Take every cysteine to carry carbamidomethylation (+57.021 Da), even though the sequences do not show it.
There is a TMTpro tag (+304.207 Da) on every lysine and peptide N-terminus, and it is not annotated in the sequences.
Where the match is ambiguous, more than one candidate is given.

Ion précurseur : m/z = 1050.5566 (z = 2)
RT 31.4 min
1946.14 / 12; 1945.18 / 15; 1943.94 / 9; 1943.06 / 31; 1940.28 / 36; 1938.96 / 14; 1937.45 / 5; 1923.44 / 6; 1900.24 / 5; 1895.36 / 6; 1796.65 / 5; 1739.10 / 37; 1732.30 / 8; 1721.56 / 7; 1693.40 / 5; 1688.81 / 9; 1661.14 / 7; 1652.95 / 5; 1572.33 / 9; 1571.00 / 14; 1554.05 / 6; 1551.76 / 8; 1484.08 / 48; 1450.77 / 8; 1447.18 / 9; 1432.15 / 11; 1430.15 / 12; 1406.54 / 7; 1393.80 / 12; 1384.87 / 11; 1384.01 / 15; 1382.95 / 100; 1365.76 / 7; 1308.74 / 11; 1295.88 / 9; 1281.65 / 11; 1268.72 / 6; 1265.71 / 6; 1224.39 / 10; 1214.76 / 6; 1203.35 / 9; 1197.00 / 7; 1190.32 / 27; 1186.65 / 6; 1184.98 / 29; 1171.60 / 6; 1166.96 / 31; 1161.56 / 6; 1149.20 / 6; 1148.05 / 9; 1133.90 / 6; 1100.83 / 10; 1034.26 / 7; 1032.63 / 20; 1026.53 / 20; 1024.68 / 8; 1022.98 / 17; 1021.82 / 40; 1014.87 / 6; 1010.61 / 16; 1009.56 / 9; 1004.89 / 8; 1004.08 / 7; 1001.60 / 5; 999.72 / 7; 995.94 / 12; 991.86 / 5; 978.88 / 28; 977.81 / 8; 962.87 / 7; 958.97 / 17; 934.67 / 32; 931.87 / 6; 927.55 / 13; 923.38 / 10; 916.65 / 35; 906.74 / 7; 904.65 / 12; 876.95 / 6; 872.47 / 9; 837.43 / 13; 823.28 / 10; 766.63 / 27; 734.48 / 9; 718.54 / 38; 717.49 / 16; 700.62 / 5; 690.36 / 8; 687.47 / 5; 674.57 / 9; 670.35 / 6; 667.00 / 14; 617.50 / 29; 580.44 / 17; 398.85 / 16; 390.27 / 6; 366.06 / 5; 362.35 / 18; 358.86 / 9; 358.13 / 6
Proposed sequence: GPASTPTYSPAPTQPAPR
How sure: 99%
Not ruled out: none found
Precursor error: +0.7 ppm | Share of listed intensity explained: 42% | Cleavages seen: 11 of 17 | From protein: Coiled-coil and C2 domain-containing protein 1A (CC2D1A, Q6P1N0) | Protein positions: 200-217 | Protein's organism: Homo sapiens | Residues the ladder does not order: P2-A3, P6-T7, T13-Q14, P15-R18
Peaks accounted for: [(1382.95, "y13"), (1484.08, "y14"), (1021.82, "y10"), (718.54, "b5"), (1739.10, "y17"), (916.65, "b7"), (934.67, "y9"), (1166.96, "b9"), (1184.98, "y11"), (617.50, "b4"), (766.63, "y7"), (362.35, "b1"), (1022.98, "y10 iso1"), (1384.01, "y13 iso1"), (1571.00, "y15"), (837.43, "y8"), (1432.15, "b12"), (1661.14, "b14"), (1365.76, "y13-NH3"), (1268.72, "y12-NH3"), (1554.05, "y15-NH3"), (700.62, "b5-H2O")]

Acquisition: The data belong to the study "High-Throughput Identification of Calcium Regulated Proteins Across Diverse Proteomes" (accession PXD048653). The analysed material came from Homo sapiens. HEK293T lysate mixed with EGTA, CaCl2, MgCl2 or both, heated 42-62 °C, soluble fraction collected; reduced, alkylated, SP3 cleanup, LysC/trypsin digestion, TMTpro labelling, fractionation; Orbitrap Eclipse LC-MS/MS. Digestion enzyme: trypsin. Instrument: Orbitrap Eclipse, CID. MS2 resolution: low (0.5 m/z tolerance).